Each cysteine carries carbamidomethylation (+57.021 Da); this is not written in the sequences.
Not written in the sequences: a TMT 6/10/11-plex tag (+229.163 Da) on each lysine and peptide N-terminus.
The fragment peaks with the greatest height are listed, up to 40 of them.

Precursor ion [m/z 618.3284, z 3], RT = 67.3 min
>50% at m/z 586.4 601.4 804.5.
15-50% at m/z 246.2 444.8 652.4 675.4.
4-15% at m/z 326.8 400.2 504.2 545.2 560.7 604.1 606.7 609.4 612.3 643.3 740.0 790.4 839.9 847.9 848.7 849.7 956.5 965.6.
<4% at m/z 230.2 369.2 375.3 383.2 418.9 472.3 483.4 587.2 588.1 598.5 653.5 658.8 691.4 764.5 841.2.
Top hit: GIHDIAELRDEEAR
Certainty: very strong
Chemical formula: C75[13C]4H130N23[15N]O27
Precursor mass error: -0.4 ppm
Intensity explained: 70%
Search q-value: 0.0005
Protein's organism: Paratrimastix pyriformis
Neutral mass: 1851.963 Da
Peptide ends: one end was not made by the enzyme
Order not fixed by the main ion series: G1-I2, I5-A6, L8-D10
Assigned peaks:
b12(2+): 804.5
y10(2+): 601.4
b4: 652.4
y7(2+): 444.8
y2: 246.2
b10(2+): 675.4
b11(2+): 740.0
b7: 965.6
b13(2+): 839.9
y4: 504.2
b4(2+): 326.8
b2: 400.2
b6(2+): 418.9
b7(2+): 483.4
b4 iso1: 653.5
y3: 375.3
y11(2+): 658.8

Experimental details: Taxonomy: Paratrimastix pyriformis. Digestion enzyme: trypsin. Fragment spectra were generated by CID and measured on Orbitrap Fusion. Fragments were measured at unit resolution, so match them within 0.5 m/z.